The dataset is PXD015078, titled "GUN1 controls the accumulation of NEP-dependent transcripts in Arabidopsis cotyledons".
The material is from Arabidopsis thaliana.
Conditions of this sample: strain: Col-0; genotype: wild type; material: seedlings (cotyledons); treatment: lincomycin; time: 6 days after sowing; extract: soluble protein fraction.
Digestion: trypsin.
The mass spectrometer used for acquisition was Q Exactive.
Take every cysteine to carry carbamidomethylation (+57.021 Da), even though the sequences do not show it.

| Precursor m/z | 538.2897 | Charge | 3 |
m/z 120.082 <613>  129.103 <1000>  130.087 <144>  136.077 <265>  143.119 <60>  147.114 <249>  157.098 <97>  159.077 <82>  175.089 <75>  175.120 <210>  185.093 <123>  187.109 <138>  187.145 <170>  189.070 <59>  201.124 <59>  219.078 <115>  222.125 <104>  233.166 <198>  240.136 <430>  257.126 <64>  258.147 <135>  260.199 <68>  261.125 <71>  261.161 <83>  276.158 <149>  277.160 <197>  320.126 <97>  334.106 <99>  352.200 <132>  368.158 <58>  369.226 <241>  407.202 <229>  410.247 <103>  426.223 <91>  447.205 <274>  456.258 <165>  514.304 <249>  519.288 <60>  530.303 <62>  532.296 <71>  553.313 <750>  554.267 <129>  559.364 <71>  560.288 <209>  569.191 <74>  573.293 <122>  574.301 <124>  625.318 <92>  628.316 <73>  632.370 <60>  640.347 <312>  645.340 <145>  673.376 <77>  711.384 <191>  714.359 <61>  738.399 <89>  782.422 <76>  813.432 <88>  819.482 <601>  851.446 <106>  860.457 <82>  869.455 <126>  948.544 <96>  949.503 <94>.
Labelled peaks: 175.120: y1; 369.226: y3; 456.258: y4; 553.313: y5; 277.160: y5^2; 640.347: y6; 711.384: y7; 782.422: y8; 869.455: y9; 261.161: b2; 574.301: b5; 645.340: b6; 352.200: y3-NH3; 851.446: y9-H2O; 426.223: y9-H2O^2; 628.316: b6-NH3; 813.432: b8-H2O; 233.166: a2; 240.136: int(AVS-H2O); 257.126: int(NAA); 258.147: int(AVS); 120.082: imm. F
ID: FLQNAAVSAASPSPPR - 99%
Formula: C71H113N21O22; Bonds covered: 11 of 15; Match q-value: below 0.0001; Neutral mass: 1611.847 Da; Order taken from the database: F1-L2, Q3-A5